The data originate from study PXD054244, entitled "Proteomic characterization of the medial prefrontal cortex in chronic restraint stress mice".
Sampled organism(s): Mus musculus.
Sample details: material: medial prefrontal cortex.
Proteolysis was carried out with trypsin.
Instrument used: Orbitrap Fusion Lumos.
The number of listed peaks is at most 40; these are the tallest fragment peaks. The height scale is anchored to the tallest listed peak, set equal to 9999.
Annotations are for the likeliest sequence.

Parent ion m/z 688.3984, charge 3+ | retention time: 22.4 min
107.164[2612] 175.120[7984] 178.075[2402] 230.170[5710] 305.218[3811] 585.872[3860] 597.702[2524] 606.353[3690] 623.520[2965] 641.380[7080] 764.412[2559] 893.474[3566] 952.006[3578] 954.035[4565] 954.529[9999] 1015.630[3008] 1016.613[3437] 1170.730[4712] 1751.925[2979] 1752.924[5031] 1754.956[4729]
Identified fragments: y1 175.120 | y6 641.380 | y8 1170.730 | y8^2 585.872 | tag ion 305.218 | b3 606.353 | b6 893.474 | b5 764.412
Interpretation: (tmtpro)-TAEGTEPK(tmtpro)PQGAIR, 90%
PTMs: a TMTpro tag on the N-terminus and a TMTpro tag on K8
Calculated mass: 2062.1668 Da
Matched intensity: 41%
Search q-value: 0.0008
Taxon: Mus musculus
Residues the ladder does not order: T1-E3, G4-T5, P7-K8, P9-I13